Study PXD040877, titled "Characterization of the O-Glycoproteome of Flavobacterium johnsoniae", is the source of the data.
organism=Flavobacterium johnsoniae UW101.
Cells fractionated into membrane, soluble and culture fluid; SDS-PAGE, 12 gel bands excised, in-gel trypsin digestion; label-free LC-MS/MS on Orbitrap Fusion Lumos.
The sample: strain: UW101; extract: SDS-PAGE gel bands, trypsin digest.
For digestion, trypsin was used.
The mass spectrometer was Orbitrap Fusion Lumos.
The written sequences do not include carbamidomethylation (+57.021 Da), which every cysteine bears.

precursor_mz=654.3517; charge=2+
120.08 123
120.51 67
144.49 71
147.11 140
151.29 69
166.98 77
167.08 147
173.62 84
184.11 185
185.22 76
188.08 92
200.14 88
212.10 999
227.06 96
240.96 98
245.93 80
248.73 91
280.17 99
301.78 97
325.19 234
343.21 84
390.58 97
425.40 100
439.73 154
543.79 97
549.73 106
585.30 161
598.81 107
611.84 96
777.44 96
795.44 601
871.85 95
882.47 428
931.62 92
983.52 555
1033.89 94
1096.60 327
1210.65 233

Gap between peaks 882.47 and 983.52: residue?
Gap: 101.05 | Match: threonine (T) | Residue mass: 101.05

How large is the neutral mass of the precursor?
Evaluating 2 × (m/z − 1.00728) gives 1306.689 Da.

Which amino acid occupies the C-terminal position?
Lysine, i.e. K.

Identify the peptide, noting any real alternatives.
PNLTSPLSFGFK (secure, 99%)

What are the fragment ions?
212.10: b2+; 795.44: y7+; 983.52: y9+; 882.47: y8+; 1096.60: y10+; 325.19: b3+; 1210.65: y11+; 184.11: a2+; 585.30: y5+; 147.11: y1+; 120.08: immonium F

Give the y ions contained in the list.
y1, y5, y7, y8, y9, y10 and y11.